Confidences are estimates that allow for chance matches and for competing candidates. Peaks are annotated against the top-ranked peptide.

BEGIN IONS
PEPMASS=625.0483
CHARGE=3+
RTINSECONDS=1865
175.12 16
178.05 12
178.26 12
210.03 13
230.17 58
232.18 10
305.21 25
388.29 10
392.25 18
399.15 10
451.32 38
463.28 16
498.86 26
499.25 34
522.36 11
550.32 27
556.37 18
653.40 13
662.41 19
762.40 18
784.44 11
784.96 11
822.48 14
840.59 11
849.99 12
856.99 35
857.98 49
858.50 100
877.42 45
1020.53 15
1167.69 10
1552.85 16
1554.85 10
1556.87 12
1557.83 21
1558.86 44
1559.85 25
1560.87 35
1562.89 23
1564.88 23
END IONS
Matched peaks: 451.32 y1 +K(tmtpro) | 498.86 y3^2+ +IK(tmtpro) | 556.37 y4^2+ +D | 662.41 y6^2+ +PD | 392.25 b1 +(tmtpro)-S | 463.28 b2 +A | 550.32 b3 +S | 762.40 b5 +PD | 877.42 b6 +D | 305.21 tag ion
Match: (tmtpro)-SASPDDIK(tmtpro)K(tmtpro)
Confidence in the match: high, 99%
PTMs: a TMTpro tag on the N-terminus, a TMTpro tag on K8 and a TMTpro tag on K9; Molecular formula: C64[13C]21H144N14[15N]6O25; Bond coverage: 6 of 8; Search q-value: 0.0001; Organism: Mus musculus; Order taken from the database: P4-D5, I7-K8

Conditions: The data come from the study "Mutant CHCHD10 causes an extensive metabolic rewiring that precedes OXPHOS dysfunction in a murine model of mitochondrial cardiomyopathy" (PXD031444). Sample organism: Mus musculus. The enzyme used for digestion was trypsin. MS/MS on Orbitrap Fusion Lumos, fragmentation by HCD.